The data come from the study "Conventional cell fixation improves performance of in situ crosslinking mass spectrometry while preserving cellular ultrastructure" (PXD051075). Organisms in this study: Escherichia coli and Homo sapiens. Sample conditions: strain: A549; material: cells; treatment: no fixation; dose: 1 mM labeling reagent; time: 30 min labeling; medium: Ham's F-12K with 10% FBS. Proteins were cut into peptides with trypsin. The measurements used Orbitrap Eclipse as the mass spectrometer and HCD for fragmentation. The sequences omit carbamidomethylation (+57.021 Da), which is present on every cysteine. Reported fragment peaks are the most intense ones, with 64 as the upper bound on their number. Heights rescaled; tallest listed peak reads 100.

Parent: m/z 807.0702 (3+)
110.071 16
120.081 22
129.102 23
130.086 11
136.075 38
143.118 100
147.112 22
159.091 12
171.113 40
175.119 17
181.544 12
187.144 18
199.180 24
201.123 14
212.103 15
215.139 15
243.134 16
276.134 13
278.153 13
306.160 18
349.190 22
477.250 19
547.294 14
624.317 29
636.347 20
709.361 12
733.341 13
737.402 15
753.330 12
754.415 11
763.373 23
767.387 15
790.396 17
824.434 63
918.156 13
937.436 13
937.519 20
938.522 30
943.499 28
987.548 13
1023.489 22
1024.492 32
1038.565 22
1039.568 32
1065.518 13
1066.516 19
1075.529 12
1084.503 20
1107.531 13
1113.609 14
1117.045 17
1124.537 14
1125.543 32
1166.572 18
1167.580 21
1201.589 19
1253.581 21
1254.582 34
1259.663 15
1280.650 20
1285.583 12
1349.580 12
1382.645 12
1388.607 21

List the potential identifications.
AVTGYRDPYTEQTISLFQAMK - very strong

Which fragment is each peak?
143.118 a2
824.434 y7
171.113 b2
136.075 Y immonium
624.317 y5
129.102 y1-18
763.373 b7
147.112 y1
1023.489 b9
1038.565 y9
349.190 y3
120.081 F immonium
1253.581 b11
937.519 y8
477.250 y4
187.144 int. TI-28
737.402 y6
215.139 int. TI
1124.537 b10
201.123 int. VT
276.134 int. FQ
1065.518 y18-18^2
278.153 y2
130.086 y1-17

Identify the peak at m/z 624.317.
Ion: y5. m/z: 624.317. Corresponds to the last 5 residues (FQAMK), charge 1+.

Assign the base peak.
For m/z 143.118, the assignment is a2: the first 2 residues (AV), charge 1+, minus CO.

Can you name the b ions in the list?
b2, b7, b9, b10 and b11.

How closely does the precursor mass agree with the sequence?
Computed m/z 807.0703, giving -0.1 ppm error.